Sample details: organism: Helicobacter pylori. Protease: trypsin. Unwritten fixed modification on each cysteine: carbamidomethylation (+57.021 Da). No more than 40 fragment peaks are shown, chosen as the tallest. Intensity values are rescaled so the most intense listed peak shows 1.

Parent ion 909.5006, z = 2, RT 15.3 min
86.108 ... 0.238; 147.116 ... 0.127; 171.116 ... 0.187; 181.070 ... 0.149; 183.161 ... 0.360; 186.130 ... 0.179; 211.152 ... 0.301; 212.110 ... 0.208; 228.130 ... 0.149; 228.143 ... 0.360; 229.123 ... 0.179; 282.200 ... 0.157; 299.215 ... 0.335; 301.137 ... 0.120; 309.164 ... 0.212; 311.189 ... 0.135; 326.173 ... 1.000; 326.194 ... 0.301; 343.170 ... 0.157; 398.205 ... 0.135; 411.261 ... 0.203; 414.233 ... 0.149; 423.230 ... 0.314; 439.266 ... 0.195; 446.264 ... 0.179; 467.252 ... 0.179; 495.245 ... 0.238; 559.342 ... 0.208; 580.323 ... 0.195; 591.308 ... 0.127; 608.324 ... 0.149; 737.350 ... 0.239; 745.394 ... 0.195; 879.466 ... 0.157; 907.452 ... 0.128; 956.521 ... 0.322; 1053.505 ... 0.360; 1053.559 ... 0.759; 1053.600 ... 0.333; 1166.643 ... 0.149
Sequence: IGGVPLDLPPNWLEGLK
Confidence: 99%
Molecular formula: C86H136N20O23
Theoretical neutral mass: 1817.0087 Da
Error: -12.1 ppm
Bond coverage: 8 of 16
Neutral mass: 1816.987 Da
Residues the ladder does not order: I1-G2, V4-D7, P10-W12, E14-L16
Peak annotations:
86.108 ... 0.238 [unassigned]; 147.116 ... 0.127 [y1]; 171.116 ... 0.187 [b2]; 181.070 ... 0.149 [unassigned]; 183.161 ... 0.360 [unassigned]; 186.130 ... 0.179 [unassigned]; 211.152 ... 0.301 [unassigned]; 212.110 ... 0.208 [unassigned]; 228.130 ... 0.149 [b3]; 228.143 ... 0.360 [unassigned]; 229.123 ... 0.179 [unassigned]; 282.200 ... 0.157 [unassigned]; 299.215 ... 0.335 [unassigned]; 301.137 ... 0.120 [unassigned]; 309.164 ... 0.212 [unassigned]; 311.189 ... 0.135 [unassigned]; 326.173 ... 1.000 [internal-PLD]; 326.194 ... 0.301 [unassigned]; 343.170 ... 0.157 [unassigned]; 398.205 ... 0.135 [unassigned]; 411.261 ... 0.203 [unassigned]; 414.233 ... 0.149 [unassigned]; 423.230 ... 0.314 [unassigned]; 439.266 ... 0.195 [unassigned]; 446.264 ... 0.179 [y4]; 467.252 ... 0.179 [unassigned]; 495.245 ... 0.238 [unassigned]; 559.342 ... 0.208 [y5]; 580.323 ... 0.195 [unassigned]; 591.308 ... 0.127 [unassigned]; 608.324 ... 0.149 [internal-PPNWL]; 737.350 ... 0.239 [internal-PPNWLE]; 745.394 ... 0.195 [unassigned]; 879.466 ... 0.157 [unassigned]; 907.452 ... 0.128 [unassigned]; 956.521 ... 0.322 [y8]; 1053.505 ... 0.360 [unassigned]; 1053.559 ... 0.759 [y9]; 1053.600 ... 0.333 [unassigned]; 1166.643 ... 0.149 [y10]